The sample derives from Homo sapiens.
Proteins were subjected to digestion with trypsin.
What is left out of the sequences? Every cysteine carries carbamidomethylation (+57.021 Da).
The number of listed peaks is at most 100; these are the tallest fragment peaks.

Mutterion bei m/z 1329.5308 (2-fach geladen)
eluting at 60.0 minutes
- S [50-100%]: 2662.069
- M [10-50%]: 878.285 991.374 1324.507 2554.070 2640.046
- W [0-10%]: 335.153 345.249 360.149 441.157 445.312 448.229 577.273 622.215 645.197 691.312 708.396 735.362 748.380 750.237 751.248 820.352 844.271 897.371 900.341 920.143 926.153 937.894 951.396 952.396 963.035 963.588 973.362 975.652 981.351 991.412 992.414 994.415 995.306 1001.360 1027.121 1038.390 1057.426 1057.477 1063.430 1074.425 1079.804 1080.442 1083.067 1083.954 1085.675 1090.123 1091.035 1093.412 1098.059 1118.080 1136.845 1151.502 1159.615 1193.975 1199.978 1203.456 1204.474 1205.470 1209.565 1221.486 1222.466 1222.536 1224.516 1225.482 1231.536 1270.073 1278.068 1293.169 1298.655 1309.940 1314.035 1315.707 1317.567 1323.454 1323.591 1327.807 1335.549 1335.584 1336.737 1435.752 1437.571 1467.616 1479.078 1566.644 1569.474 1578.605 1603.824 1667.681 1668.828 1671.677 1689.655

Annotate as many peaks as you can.
335.15 y_2 +CR
448.23 y_3 +I
577.27 y_4 +E
691.31 y_5 +N
820.35 y_6 +E
951.40 y_7 +M
1080.44 y_8 +E
1324.51 y_10 +DE
1437.57 y_11 +L
1566.64 y_12 +E
1667.68 y_13 +T
1083.95 y_17^2
750.24 b_7
878.29 b_8 +Q
991.37 b_9 +L
1221.49 b_11 +TE
1578.61 b_14 +LDE
1063.43 y_8-NH3
973.36 b_9-H2O
1074.43 b_10-H2O
1203.46 b_11-H2O
1689.66 b_15-H2O

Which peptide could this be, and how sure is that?
SSSDDEEQLTELDEEMENEICR, 99%

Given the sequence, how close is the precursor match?
Error in ppm: -4.6 (calculated m/z 1329.5369).

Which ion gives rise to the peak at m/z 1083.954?
Ion: y_17^2. m/z: 1083.954. Corresponds to the last 17 residues (EEQLTELDEEMENEICR), charge 2+.